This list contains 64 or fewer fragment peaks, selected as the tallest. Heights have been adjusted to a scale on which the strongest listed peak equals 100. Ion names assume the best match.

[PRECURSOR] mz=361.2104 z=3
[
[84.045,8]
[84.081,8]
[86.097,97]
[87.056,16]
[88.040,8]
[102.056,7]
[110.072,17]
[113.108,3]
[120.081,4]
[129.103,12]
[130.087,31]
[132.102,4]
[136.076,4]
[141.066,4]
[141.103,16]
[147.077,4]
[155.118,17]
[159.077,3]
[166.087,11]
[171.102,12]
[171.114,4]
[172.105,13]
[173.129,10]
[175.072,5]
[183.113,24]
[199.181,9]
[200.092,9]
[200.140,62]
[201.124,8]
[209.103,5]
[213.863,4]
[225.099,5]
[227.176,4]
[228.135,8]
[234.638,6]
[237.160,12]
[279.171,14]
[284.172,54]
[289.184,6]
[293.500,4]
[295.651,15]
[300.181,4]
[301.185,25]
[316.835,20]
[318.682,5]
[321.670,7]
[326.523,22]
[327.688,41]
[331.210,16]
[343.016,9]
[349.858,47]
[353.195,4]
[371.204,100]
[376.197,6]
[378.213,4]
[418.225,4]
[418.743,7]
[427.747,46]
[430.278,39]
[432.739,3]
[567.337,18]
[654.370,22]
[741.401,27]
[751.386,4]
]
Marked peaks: {"86.097": "imm. L/I", "87.056": "a1", "110.072": "imm. H", "147.077": "int SS-CO", "173.129": "int LS-CO", "175.072": "int SS", "183.113": "int LS-H2O", "199.181": "int LL-CO", "200.140": "a2", "201.124": "int LS", "225.099": "int SH", "227.176": "int LL", "228.135": "b2", "284.172": "y5^2+", "318.682": "y6-H2O^2+", "327.688": "y6^2+", "331.210": "y3", "371.204": "y7^2+", "418.743": "y8-H2O^2+", "427.747": "y8^2+", "430.278": "y4", "567.337": "y5", "654.370": "y6", "741.401": "y7"}
Possible peptides:
* NLLSSHVRGV, probability 99%
Molecular formula: C46H80N16O14 | Calculated monoisotopic mass: 1080.6040 Da | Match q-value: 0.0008 | Observed mass: 1080.609 Da | Order taken from the database: N1-L2, R8-V10

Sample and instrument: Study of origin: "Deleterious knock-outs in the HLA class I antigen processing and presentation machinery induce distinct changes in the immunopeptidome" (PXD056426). Organism: Homo sapiens. Sample preparation did not include digestion with a protease. Precursors were fragmented using HCD; instrument: Q Exactive HF.